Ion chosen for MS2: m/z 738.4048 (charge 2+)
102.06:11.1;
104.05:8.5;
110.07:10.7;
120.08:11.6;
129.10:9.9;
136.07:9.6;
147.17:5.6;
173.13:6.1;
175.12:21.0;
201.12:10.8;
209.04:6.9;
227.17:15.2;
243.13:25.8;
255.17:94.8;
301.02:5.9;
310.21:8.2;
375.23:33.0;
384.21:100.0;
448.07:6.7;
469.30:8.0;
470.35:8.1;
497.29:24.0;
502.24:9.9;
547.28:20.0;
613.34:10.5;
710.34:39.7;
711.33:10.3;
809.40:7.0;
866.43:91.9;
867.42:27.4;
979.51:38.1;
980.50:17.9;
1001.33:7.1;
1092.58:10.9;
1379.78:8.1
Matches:
#1 (+27.99)-LLEIIGVYGDSLR (0.85)
Mods: formylation on the N-terminus | Elemental formula: C67H110N16O21 | Matched intensity: 75% | Backbone bonds with an ion: 9 of 12 | Source protein: Cyanate hydratase (cynS, A0A0K2GAS4) | Species: Nitrospira moscoviensis | Measured neutral mass: 1474.795 Da | Order not fixed by the main ion series: L1-L2, G9-D10, S11-L12
Annotated peaks:
384.21: b3
255.17: b2
866.43: y8
710.34: y6
979.51: y9
375.23: y3
243.13: internal LE
497.29: b4
175.12: y1
547.28: y5
227.17: a2
102.06: imm E
201.12: internal SL
136.07: imm Y
469.30: a4
809.40: y7
173.13: internal SL-CO

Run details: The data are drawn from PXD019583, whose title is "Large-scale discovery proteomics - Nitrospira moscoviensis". The sample was obtained from Nitrospira moscoviensis. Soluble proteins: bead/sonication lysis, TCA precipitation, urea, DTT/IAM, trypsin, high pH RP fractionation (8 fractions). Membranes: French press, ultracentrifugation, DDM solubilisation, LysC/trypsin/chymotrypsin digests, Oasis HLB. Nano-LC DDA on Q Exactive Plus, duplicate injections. The sample: run type: fraction series; strain: M-1; genome: NZ_CP011801.1; material: cells; medium: NOB mineral salts medium with nitrite; setting: membrane bioreactor, steady state; extract: soluble protein fraction, high pH reversed-phase fractionated; fraction: high pH fraction 6. The protease here was trypsin.